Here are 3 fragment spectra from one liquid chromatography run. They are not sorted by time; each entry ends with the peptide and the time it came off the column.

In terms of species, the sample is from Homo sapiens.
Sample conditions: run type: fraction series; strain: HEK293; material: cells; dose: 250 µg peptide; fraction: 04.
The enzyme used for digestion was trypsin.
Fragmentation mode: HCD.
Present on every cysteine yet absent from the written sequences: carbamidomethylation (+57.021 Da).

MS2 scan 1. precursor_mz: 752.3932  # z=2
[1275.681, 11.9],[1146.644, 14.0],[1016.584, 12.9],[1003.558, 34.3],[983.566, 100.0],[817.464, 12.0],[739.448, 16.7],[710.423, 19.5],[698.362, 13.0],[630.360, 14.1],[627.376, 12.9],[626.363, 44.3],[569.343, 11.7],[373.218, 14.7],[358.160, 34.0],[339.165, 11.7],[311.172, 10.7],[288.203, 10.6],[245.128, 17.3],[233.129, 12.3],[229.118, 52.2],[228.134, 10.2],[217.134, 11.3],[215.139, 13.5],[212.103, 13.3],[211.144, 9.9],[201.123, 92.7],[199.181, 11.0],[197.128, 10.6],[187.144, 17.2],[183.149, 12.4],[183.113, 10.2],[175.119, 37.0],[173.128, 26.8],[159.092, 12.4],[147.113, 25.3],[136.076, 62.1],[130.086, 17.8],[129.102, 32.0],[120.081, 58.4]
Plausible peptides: {"DIQ(deam)YPFLGPVPTR": "near certain, 99%"}
Explained peaks: imm F = 120.081, imm Y = 136.076, y1 = 175.119, internal PV = 197.128, a2 = 201.123, internal PF-CO = 217.134, b2 = 229.118, internal PF = 245.128, b3 = 358.160, y3 = 373.218, y5 = 569.343, y6 = 626.363, y7 = 739.448, y9 = 983.566, y10 = 1146.644, y11 = 1275.681
Recorded at 158.1 min

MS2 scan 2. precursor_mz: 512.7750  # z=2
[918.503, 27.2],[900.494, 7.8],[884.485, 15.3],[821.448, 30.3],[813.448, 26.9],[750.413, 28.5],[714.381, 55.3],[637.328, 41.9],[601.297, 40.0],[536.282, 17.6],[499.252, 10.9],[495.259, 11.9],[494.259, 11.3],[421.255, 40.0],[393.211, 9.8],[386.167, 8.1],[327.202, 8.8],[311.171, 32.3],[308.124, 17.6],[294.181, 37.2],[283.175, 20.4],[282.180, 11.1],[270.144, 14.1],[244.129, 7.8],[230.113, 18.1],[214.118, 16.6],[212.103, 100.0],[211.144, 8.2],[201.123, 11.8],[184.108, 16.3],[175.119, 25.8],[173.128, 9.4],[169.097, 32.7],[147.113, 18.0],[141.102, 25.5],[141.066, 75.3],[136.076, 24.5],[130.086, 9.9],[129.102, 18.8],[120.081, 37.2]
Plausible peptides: {"(carb)-PAVLSGYFK": "near certain, 99%"}
Explained peaks: imm F = 120.081, y1-H2O = 129.102, y1-NH3 = 130.086, imm Y = 136.076, b1 = 141.066, y1 = 147.113, internal LS-CO = 173.128, a2 = 184.108, internal LS = 201.123, b2 = 212.103, a3 = 283.175, y2 = 294.181, internal SGY = 308.124, b3 = 311.171, y5 = 601.297, y6 = 714.381, y7 = 813.448, y8 = 884.485
Recorded at 164.4 min

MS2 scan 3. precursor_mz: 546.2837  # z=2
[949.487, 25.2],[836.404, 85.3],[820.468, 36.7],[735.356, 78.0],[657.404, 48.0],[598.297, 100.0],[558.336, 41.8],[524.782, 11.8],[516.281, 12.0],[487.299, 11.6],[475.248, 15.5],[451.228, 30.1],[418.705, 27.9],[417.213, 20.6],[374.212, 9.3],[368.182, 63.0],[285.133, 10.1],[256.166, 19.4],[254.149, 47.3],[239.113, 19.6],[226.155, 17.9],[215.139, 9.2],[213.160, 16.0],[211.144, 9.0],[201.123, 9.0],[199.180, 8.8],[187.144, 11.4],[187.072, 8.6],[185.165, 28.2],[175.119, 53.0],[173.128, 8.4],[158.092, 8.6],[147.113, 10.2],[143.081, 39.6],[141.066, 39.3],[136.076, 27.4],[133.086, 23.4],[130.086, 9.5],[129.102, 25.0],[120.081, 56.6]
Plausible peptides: {"(carb)-VLTHFFER": "near certain, 99%"}
Explained peaks: imm F = 120.081, b1 = 143.081, y1-NH3 = 158.092, y1 = 175.119, internal LT-CO = 187.144, internal LT = 215.139, internal TH = 239.113, b2 = 256.166, internal HF = 285.133, y5++ = 368.182, y6++ = 418.705, y3 = 451.228, y7++ = 475.248, y4 = 598.297, y5 = 735.356, y6 = 836.404, y7 = 949.487
Recorded at 169.1 min